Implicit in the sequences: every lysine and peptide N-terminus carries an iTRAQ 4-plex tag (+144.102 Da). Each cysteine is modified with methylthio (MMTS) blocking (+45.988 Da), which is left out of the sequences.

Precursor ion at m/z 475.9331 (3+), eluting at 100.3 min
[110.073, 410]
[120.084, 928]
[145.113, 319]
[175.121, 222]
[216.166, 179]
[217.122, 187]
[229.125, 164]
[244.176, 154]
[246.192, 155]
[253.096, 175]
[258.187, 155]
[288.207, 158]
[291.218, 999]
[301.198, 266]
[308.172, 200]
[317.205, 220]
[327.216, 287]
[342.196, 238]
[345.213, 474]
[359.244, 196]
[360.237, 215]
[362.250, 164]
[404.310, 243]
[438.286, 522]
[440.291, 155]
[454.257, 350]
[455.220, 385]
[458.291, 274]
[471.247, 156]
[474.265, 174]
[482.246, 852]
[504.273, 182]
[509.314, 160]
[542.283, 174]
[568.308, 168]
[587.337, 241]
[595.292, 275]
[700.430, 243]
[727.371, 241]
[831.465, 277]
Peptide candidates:
* AEHLMLIDLAR | fairly high
Modifications: only the fixed ones | Precursor mass error: -11.0 ppm | Bonds covered: 6 of 10 | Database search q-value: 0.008 | Protein: Anthranilate synthase component 1 (trpE, A0A2W1KCS2) | Position in protein: 336-346 | Organism: Acidithiobacillus ferrooxidans | Precursor neutral mass: 1424.777 Da
Labelled peaks:
- 110.07: imm. H
- 175.12: y1
- 229.13: y2-NH3
- 359.24: y3
- 454.26: a3
- 474.27: y4
- 482.25: b3
- 700.43: y6
- 831.47: y7

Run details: Taxon: Acidithiobacillus ferrooxidans ATCC 53993. Sample details: strain: ATCC 53993; material: cells; itraq mix: control (114), adapted to 100 mM CdSO4 (115), 60 min shock in 75 mM CdSO4 (116). Protease: trypsin. MS/MS acquired on TripleTOF 5600.